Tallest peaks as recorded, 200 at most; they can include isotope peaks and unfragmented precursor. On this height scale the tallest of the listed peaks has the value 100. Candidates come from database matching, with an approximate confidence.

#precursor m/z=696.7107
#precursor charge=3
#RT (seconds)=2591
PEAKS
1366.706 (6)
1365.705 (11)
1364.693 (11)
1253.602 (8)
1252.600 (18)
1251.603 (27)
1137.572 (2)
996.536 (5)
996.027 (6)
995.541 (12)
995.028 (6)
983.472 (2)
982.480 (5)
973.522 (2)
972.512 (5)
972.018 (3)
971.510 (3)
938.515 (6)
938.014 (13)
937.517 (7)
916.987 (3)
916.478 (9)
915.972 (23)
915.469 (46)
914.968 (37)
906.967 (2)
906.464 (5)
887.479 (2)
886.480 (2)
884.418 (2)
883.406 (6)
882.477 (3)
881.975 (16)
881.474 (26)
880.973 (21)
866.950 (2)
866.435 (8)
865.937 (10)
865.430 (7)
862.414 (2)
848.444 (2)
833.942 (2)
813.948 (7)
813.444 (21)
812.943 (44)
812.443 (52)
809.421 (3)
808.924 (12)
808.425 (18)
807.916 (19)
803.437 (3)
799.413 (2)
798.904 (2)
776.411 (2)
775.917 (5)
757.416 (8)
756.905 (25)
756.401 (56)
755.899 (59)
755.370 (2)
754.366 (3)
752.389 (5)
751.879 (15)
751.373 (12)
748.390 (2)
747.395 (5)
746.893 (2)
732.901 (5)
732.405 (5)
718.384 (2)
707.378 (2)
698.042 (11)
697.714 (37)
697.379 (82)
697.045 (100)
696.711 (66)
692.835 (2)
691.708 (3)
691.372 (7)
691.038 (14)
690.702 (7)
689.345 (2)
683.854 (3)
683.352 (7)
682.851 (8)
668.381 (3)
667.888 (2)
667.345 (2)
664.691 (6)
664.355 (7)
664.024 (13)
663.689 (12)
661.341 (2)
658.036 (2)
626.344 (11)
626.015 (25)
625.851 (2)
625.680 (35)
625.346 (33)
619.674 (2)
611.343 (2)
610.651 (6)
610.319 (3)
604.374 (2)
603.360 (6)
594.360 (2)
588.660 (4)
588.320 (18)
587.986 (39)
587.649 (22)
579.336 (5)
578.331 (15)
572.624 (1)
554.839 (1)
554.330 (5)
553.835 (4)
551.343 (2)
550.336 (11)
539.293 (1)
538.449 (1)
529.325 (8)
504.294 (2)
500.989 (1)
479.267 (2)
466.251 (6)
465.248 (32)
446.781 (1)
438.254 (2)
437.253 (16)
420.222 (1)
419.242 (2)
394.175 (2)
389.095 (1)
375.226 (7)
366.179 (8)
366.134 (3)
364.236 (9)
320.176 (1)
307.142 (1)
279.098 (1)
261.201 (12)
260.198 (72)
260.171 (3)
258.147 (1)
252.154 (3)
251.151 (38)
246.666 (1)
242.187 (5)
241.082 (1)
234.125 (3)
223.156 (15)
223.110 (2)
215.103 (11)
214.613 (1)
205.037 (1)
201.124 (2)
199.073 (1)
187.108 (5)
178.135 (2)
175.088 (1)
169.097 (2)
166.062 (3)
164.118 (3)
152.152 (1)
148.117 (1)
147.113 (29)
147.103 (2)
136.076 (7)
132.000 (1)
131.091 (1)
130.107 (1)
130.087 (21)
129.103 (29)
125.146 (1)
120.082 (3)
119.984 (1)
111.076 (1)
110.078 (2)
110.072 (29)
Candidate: VDLHLPRFKVEESYDLK
Match probability: 0.99
Other possibilities: none
Calculated mass: 2087.1051 Da
Source protein: Serpin B3 (SERPINB3, P29508)
Residues: 280-296
Precursor neutral mass: 2087.110 Da
Residues whose order the peaks leave open: R7-K9
What each peak is:
Imm-H: 110.07
Imm-H iso1: 111.08
Imm-F: 120.08
y1-H2O: 129.10
y1-NH3: 130.09
y1-H2O iso1: 130.11
y1-NH3 iso1: 131.09
Imm-Y: 136.08
y1: 147.11
y1 iso1: 148.12
a2: 187.11
b2: 215.10
internal-LH-CO: 223.16
y2-H2O: 242.19
internal-LH: 251.15
internal-LH iso1: 252.15
y2: 260.20
y2 iso1: 261.20
internal-YD: 279.10
internal-LHL: 364.24
internal-SYD: 366.13
internal-DLH: 366.18
y3: 375.23
a4: 437.25
a4 iso1: 438.25
b4: 465.25
b4 iso1: 466.25
internal-PRFK: 529.33
a5: 550.34
a5 iso1: 551.34
b9^2: 553.84
b5: 578.33
b5 iso1: 579.34
y14^3: 587.65
y14^3 iso1: 587.99
y14^3 iso2: 588.32
y14^3 iso3: 588.66
b10-H2O^2: 594.36
b10^2: 603.36
y15^3: 625.35
y15^3 iso1: 625.68
y15^3 iso2: 626.02
y15^3 iso3: 626.34
y16^3: 663.69
y16^3 iso1: 664.02
y16^3 iso2: 664.36
y16^3 iso3: 664.69
b11^2: 667.89
precursor-H2O^3: 690.70
precursor-NH3^3: 691.04
precursor-NH3^3 iso1: 691.37
precursor-NH3^3 iso2: 691.71
precursor^3: 696.71
precursor^3 iso1: 697.05
precursor^3 iso2: 697.38
precursor^3 iso3: 697.71
y11^2: 707.38
b12^2: 732.41
b12^2 iso1: 732.90
y12-H2O^2: 746.89
y12-NH3^2: 747.40
y6: 754.37
y6 iso1: 755.37
y12^2: 755.90
y12^2 iso1: 756.40
y12^2 iso2: 756.91
b13^2: 775.92
y13-H2O^2: 803.44
y13^2: 812.44
y13^2 iso1: 812.94
y13^2 iso2: 813.44
y13^2 iso3: 813.95
b14-H2O^2: 848.44
y14^2: 880.97
y14^2 iso1: 881.47
y14^2 iso2: 881.98
y14^2 iso3: 882.48
y7: 883.41
b15-NH3^2: 906.46
b15-NH3^2 iso1: 906.97
b15^2: 914.97
b15^2 iso1: 915.47
b15^2 iso2: 915.97
b15^2 iso3: 916.48
y15^2: 937.52
y15^2 iso1: 938.01
y15^2 iso2: 938.52
b16^2: 971.51
b16^2 iso1: 972.02
b16^2 iso2: 972.51
y8: 982.48
y16^2: 995.03

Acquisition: Biological source: Homo sapiens. Protease: trypsin. Frag. method: HCD.